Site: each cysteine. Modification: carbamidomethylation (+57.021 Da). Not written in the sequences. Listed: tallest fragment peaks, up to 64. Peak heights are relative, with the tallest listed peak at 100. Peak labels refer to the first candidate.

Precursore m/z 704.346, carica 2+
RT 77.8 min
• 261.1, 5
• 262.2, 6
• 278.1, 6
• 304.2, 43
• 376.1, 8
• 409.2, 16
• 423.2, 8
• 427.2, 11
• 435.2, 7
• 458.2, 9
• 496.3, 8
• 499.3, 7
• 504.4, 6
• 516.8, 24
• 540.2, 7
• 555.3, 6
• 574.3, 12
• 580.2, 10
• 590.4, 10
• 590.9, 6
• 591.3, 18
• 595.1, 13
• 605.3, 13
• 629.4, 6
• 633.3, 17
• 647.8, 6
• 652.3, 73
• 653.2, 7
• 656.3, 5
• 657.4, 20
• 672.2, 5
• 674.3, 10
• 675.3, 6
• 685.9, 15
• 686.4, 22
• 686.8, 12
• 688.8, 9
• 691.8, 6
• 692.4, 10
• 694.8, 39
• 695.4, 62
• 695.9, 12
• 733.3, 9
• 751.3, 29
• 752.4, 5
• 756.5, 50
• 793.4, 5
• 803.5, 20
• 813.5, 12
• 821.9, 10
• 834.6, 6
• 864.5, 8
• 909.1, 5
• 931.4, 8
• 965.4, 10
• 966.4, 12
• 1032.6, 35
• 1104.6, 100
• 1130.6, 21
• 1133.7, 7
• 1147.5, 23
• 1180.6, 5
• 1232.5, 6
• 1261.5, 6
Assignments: 262.2 -> y2 +SR | 409.2 -> y3 +M(+15.99) | 595.1 -> y5 +GE | 652.3 -> y6 +G | 751.3 -> y7 +V | 864.5 -> y8 +L | 1032.6 -> y10 +PA | 516.8 -> y10^2+ | 1147.5 -> y11 +D | 574.3 -> y11^2+ | 647.8 -> y12^2+ +F | 261.1 -> b2 +LF | 376.1 -> b3 +D | 657.4 -> b6 +PAL | 756.5 -> b7 +V | 813.5 -> b8 +G | 733.3 -> y7-18 | 1130.6 -> y11-17 | 629.4 -> a6 | 695.4 -> precursor-18^2+ | 653.2 -> y6 isotope | 752.4 -> y7 isotope
Plausible peptides: {"LFDPALVGGEM(+15.99)SR": "99%"}
Modified residues: oxidation on M11
Formula: C61H98N16O20S
Theoretical neutral mass: 1406.6864 Da
Intensity explained: 45%
Cleavages seen: 9 of 12
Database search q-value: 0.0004
Taxon: Prymnesium parvum
Precursor neutral mass: 1406.677 Da
Order not fixed by the main ion series: P4-A5, G9-E10, S12-R13

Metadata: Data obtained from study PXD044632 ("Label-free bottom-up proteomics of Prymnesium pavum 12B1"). Organism: Prymnesium parvum. Sample conditions: strain: 12B1; material: lyophilized cell pellet; extract: tryptic peptides (urea/SDS lysate). Digestion: trypsin. Spectra were recorded on Orbitrap Fusion using CID fragmentation. Low-resolution MS/MS; allow 0.5 m/z on fragment masses.